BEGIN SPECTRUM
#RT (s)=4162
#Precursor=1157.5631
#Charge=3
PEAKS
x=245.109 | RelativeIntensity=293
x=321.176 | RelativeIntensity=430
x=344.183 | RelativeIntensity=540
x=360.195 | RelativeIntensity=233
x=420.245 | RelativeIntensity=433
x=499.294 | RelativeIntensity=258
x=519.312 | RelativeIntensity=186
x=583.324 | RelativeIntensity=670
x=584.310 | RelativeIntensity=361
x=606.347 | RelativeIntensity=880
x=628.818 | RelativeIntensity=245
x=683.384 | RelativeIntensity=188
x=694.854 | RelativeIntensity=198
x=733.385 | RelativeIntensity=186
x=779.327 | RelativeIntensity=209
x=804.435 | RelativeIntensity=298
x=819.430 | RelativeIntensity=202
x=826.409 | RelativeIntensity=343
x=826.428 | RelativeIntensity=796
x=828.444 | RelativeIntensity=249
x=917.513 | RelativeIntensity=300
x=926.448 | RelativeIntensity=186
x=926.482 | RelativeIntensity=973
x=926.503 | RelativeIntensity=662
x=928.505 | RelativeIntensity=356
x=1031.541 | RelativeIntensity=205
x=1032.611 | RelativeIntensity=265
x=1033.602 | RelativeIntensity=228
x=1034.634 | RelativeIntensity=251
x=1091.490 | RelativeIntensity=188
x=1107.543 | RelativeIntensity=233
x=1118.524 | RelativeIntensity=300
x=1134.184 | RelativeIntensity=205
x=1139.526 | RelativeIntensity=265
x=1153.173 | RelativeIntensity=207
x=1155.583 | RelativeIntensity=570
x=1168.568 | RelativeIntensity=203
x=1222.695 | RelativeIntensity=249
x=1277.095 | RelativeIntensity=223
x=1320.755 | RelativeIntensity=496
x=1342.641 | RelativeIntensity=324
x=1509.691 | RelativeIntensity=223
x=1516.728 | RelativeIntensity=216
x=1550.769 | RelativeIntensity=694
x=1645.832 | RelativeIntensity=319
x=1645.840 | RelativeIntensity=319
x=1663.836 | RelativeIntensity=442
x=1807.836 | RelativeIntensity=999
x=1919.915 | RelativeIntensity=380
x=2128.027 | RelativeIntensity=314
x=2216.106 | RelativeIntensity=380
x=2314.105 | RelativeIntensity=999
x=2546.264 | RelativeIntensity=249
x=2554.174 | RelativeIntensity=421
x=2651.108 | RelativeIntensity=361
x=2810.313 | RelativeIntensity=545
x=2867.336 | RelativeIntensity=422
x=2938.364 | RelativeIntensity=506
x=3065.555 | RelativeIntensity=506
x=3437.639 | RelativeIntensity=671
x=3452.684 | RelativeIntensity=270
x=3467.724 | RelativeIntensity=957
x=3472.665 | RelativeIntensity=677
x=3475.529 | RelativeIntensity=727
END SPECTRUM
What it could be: {"AGVTVASFALNGGQNYIYEN(deam)GSTDLTGYSVVSSK": "60%", "AGVTVASFALNGGQNYIYENGSTDLTGYSVVSSK selected as M+1": "20%"}
The extra dalton could be deamidation or an isotope peak.
Interpreted peaks for the leading candidate: 321.176 is y3 | 420.245 is y4 | 499.294 is b6 | 519.312 is y5 | 606.347 is y6 | 628.818 is y12^2 | 733.385 is b8 | 804.435 is b9 | 826.428 is y8 | 917.513 is b10 | 1031.541 is b11 | 1155.583 is y11 | 1550.769 is b16 | 1645.832 is b17-H2O | 1663.836 is b17 | 1807.836 is y17 | 2128.027 is b21 | 2554.174 is y24 | 2867.336 is y27-H2O

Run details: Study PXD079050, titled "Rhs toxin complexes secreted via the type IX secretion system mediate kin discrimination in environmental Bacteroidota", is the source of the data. organism=Chryseobacterium nematophagum. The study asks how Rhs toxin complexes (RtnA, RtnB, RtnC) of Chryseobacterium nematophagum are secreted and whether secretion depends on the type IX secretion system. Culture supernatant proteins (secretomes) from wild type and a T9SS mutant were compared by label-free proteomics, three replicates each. Recorded for this sample: material: culture supernatant (secreted proteins); genotype: wild type; time: overnight culture; extract: TCA precipitation. Protease: trypsin. The mass spectrometer was timsTOF HT.